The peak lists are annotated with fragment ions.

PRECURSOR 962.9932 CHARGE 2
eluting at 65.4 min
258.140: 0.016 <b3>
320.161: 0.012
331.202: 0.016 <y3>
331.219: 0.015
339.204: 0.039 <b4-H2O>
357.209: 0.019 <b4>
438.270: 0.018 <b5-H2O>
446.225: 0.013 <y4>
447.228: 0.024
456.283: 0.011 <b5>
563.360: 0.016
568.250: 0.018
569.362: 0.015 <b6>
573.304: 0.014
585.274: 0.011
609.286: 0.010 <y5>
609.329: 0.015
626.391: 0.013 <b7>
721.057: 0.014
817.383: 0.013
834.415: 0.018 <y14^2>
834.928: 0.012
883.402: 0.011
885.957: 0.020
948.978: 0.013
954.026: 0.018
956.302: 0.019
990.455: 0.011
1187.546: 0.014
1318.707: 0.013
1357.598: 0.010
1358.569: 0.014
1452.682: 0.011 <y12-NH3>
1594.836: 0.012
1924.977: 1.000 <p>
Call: GVTVVIGNHYYLYDSPK
Reliability: fairly confident
Lower-ranked matches: none in contention
Formula: C90H133N21O26; Mass error: -0.6 ppm; Bonds covered: 8 of 16; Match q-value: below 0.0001; Measured neutral mass: 1923.972 Da; Residues the ladder does not order: G1-T3, N8-L12, S15-K17

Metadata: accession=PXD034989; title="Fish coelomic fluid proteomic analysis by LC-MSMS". The protease here was trypsin. Note that the instrument was timsTOF Pro.